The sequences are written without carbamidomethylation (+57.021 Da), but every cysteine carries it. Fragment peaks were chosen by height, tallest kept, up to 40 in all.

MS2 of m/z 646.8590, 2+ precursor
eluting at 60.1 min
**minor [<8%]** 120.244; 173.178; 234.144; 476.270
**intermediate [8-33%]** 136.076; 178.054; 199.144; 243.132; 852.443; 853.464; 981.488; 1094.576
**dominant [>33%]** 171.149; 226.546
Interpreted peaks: 234.144 y2 | 476.270 y4 | 852.443 y7 | 981.488 y8 | 1094.576 y9 | 199.144 b2 | 171.149 a2 | 243.132 int LE | 136.076 immonium Y
Interpretation: VVLEYNVELSK [99%]
Modified residues: none
Elemental formula: C59H97N13O19
Calculated mass: 1291.7024 Da
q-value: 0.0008
Residues the ladder does not order: Y5-V7, E8-L9, S10-K11

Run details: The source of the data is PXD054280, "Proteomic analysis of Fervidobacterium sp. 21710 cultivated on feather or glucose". Proteins were digested with trypsin. The data come from Orbitrap Exploris 480.